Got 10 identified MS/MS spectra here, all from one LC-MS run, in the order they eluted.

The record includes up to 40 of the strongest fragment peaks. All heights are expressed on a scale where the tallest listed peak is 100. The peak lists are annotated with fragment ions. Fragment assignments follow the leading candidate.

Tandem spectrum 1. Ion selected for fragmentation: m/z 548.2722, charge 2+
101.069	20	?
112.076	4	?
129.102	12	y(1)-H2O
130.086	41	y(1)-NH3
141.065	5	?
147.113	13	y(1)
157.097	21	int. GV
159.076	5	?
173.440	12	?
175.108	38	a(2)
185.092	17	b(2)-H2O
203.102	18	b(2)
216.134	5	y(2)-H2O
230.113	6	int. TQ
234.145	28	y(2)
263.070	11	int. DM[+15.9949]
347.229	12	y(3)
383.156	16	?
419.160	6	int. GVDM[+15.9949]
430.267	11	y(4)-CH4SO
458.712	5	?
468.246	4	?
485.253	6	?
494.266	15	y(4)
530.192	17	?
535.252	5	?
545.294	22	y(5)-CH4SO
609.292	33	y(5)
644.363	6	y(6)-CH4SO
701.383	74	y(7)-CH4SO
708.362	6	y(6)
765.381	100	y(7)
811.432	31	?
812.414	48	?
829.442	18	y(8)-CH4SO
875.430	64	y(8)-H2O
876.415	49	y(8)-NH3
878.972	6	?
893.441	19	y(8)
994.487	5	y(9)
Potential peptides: {"TTQGVDM[+15.9949]ISK": 0.99}
Precursor error: +1.9 ppm; Observed mass: 1094.530 Da

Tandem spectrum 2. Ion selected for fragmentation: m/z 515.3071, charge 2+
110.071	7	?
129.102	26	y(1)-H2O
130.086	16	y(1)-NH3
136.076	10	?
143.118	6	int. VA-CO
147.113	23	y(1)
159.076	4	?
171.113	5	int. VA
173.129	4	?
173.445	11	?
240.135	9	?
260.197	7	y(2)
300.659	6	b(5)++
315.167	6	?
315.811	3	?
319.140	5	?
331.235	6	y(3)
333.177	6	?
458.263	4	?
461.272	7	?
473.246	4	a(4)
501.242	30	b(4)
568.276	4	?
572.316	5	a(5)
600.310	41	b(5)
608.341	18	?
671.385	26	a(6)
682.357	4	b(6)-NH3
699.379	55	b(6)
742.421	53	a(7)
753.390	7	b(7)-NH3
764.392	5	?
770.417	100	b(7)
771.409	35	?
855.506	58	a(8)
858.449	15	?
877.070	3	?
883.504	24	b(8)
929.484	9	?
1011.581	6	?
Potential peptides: {"RTNEVVAIK": 0.99}
Precursor error: +1.8 ppm; Observed mass: 1028.600 Da

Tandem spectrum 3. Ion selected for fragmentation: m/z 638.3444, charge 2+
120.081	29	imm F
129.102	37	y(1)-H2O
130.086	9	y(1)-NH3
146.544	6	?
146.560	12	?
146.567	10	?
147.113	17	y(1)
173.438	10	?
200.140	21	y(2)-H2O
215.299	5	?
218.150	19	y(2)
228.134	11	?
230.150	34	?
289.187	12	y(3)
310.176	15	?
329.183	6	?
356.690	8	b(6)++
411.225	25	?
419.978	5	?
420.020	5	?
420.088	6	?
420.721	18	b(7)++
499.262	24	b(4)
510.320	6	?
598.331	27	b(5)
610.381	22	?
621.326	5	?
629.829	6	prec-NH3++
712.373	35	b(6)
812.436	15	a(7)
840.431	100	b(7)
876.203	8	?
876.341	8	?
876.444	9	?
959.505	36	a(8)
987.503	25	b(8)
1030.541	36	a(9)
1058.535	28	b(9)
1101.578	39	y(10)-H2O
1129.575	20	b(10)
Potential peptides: {"RVNEVNQFAAK": 0.99}
Precursor error: +0.9 ppm; Observed mass: 1274.674 Da

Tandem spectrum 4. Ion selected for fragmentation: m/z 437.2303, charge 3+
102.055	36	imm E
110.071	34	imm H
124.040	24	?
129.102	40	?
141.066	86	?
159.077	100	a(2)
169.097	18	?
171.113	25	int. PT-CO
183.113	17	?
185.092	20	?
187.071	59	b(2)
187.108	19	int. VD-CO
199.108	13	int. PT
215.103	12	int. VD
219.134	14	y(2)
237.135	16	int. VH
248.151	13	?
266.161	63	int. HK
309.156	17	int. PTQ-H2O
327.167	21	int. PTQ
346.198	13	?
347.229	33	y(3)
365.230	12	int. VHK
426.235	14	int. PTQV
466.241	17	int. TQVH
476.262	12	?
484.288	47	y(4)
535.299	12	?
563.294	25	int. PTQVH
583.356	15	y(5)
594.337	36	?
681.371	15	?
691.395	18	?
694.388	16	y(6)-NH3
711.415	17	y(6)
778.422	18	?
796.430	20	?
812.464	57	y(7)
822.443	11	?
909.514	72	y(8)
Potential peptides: {"GEVDPTQVHKSL": 0.99}
Precursor error: +1.3 ppm; Observed mass: 1308.669 Da

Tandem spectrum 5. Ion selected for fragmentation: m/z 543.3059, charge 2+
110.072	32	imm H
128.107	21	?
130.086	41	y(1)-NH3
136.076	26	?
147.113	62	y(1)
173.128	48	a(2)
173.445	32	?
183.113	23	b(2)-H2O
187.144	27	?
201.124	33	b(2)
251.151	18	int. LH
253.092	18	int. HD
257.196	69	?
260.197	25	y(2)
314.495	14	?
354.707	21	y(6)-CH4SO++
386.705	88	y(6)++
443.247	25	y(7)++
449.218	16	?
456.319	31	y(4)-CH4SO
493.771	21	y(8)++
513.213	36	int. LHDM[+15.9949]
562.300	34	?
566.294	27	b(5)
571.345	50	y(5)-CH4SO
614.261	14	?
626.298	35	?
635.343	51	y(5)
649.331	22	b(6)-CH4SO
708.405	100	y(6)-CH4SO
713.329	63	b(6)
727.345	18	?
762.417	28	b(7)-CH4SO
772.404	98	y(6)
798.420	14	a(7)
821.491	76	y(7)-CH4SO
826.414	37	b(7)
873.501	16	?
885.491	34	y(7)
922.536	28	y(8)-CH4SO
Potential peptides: {"VTLHDM[+15.9949]ILK": 0.99}
Precursor error: +2.0 ppm; Observed mass: 1084.597 Da

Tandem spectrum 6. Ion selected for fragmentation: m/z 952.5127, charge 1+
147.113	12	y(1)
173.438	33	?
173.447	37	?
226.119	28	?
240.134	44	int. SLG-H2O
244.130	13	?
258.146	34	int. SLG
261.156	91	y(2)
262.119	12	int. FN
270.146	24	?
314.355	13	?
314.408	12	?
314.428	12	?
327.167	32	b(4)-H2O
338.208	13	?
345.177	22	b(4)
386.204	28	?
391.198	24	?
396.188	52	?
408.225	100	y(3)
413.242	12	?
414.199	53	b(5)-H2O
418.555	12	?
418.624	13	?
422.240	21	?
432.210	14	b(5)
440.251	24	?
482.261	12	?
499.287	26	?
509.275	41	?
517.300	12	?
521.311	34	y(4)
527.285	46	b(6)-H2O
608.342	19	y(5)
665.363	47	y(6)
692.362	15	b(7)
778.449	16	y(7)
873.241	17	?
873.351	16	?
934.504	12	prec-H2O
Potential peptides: {"SSLGSLFNK": 0.99}
Precursor error: +3.0 ppm; Observed mass: 951.505 Da

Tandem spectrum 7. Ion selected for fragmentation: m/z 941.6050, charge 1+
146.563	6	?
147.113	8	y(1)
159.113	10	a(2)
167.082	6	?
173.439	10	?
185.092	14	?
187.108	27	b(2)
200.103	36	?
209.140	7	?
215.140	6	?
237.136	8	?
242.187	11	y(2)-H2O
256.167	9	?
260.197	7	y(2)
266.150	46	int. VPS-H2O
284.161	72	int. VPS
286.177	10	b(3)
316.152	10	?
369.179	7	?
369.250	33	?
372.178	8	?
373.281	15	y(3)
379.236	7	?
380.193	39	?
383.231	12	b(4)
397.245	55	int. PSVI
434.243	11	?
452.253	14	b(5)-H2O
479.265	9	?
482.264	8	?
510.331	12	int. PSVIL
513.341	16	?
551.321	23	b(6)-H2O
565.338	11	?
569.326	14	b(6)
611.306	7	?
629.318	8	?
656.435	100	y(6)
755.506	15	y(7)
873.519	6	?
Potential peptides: {"SVVPSVILK": 0.99}
Precursor error: +2.1 ppm; Observed mass: 940.598 Da

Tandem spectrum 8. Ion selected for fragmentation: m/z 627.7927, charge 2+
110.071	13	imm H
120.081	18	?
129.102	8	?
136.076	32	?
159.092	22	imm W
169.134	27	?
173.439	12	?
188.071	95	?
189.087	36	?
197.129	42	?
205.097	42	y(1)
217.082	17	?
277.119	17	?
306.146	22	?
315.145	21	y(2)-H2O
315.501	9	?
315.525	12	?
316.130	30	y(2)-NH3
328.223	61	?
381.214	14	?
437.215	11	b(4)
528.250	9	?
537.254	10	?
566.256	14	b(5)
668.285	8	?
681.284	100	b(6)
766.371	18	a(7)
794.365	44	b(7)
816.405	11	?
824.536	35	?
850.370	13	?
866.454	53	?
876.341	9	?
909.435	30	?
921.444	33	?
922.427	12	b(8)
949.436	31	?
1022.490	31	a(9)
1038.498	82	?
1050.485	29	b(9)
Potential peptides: {"HGEIEDLQQW": 0.98}
Precursor error: +2.5 ppm; Observed mass: 1253.571 Da

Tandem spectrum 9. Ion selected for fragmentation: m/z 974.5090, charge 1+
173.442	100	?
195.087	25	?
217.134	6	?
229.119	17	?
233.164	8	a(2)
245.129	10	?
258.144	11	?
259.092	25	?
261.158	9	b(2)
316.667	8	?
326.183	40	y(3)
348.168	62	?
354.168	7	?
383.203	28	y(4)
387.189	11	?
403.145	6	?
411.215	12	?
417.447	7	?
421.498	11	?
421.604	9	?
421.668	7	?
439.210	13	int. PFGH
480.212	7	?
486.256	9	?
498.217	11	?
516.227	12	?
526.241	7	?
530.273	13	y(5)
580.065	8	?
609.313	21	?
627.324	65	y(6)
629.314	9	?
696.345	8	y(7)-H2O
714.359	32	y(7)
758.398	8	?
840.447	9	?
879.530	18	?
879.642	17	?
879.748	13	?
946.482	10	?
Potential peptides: {"FISPFGHGL": 0.99}
Precursor error: -0.4 ppm; Observed mass: 973.502 Da

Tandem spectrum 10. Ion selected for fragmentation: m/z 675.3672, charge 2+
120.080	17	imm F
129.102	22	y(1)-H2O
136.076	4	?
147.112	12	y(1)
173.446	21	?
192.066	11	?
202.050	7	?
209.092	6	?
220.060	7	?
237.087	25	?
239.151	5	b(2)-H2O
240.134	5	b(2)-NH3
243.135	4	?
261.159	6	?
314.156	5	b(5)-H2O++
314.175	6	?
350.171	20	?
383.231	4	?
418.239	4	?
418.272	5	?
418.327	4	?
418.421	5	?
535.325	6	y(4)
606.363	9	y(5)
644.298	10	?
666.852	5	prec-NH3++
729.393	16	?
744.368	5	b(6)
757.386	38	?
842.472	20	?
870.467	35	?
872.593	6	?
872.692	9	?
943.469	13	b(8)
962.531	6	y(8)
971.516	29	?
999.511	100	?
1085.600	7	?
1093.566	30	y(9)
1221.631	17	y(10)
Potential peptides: {"KQMEQVAQFLK": 0.99}
Precursor error: +1.9 ppm; Observed mass: 1348.720 Da

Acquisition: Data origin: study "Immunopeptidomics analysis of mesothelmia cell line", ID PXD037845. The biological material was derived from Homo sapiens. Peptides analyzed as is, no protease digest. MS/MS acquired on Orbitrap Fusion.